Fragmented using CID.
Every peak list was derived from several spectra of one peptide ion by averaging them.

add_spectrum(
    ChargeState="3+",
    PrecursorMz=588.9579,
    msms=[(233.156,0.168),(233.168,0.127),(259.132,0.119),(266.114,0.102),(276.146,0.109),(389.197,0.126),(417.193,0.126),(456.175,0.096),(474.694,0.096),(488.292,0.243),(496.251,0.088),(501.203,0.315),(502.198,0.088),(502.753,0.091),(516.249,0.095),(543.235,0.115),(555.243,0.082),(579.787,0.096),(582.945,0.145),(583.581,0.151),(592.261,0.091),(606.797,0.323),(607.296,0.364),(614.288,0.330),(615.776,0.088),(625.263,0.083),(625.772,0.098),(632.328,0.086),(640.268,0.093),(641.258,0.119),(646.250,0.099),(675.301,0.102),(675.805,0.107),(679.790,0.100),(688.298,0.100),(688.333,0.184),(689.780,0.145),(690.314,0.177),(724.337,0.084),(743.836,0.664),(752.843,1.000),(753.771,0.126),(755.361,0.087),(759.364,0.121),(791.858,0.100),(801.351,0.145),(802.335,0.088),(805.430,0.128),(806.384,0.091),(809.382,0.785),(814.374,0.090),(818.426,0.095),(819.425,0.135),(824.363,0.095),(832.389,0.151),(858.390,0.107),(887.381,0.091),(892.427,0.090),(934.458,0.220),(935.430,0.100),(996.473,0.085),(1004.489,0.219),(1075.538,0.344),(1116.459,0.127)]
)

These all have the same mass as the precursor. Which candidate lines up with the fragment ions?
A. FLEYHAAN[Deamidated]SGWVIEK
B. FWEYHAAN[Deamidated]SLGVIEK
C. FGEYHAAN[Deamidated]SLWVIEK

A, namely FLEYHAAN[Deamidated]SGWVIEK. A count of matched b and y ions gives 12 for A, 3 for B and 3 for C.

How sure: near certain
Identified fragments: {"233.17": "a2", "259.13": "y2-17", "276.15": "y2", "488.29": "y4", "501.20": "internal-EYHA", "502.20": "internal-EYHA iso1", "502.75": "y9(2+)", "582.95": "prec-18(3+)", "606.80": "y11(2+)", "607.30": "y11(2+) iso1", "679.79": "b12-18(2+)", "688.33": "y12(2+)", "690.31": "b5", "743.84": "y13-18(2+)", "752.84": "y13(2+)", "801.35": "b14-17(2+)", "809.38": "y14(2+)", "814.37": "b7-18", "818.43": "y7", "832.39": "b7", "1004.49": "y9", "1075.54": "y10"}